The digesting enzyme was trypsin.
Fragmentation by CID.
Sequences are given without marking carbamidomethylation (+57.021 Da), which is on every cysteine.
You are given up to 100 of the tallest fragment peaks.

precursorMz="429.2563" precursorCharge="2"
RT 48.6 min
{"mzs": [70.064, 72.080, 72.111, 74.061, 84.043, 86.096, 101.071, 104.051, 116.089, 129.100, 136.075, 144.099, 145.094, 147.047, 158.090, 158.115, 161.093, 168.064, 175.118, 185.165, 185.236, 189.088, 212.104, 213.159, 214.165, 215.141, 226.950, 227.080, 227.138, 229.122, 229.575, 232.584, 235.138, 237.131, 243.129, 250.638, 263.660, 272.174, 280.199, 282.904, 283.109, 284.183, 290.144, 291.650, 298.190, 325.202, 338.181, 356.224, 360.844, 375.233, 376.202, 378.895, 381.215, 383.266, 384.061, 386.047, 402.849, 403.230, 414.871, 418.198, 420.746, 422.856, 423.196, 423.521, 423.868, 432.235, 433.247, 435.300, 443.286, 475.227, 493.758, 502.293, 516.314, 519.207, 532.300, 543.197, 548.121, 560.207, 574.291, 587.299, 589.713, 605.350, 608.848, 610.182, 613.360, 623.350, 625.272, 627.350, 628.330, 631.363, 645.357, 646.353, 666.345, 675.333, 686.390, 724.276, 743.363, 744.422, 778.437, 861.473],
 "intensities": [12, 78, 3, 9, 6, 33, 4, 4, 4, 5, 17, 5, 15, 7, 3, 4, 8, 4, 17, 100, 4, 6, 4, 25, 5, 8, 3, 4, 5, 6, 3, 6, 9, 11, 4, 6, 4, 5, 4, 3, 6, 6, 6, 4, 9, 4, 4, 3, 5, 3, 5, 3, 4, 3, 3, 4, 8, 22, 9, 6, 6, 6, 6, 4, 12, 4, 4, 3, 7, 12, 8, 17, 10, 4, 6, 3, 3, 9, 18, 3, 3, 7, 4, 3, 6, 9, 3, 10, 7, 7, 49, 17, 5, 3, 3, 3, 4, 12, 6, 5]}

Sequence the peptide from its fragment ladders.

The neutral mass is 856.498 Da for the 2+ precursor at m/z 429.2563.

y-ion ladder, read starting at the C-terminus, from H2O plus a proton (19.018):
y1 175.118: +156.100 = R
y2 290.144: +115.026 = D
y3 403.230: +113.086 = L/I
y4 516.314: +113.084 = L/I
y5 645.357: +129.043 = E
y6 744.422: +99.065 = V
Going from the last y ion to the whole peptide (MH+): 113.08 = L/I

LVELIDR, calculated mass 856.502 Da, is the peptide that was matched. The masses do not tell L from I, so that choice is not read from the ladders.

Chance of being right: 0.99
What each peak is: [(185.17, "a_2"), (72.08, "V immonium"), (645.36, "y_5"), (86.10, "L/I immonium"), (213.16, "b_2"), (403.23, "y_3"), (175.12, "y_1"), (744.42, "y_6"), (516.31, "y_4"), (627.35, "y_5-H2O"), (628.33, "y_5-NH3"), (420.75, "p-NH3(2+)"), (290.14, "y_2"), (84.04, "E-H2O immonium"), (158.09, "y_1-NH3")]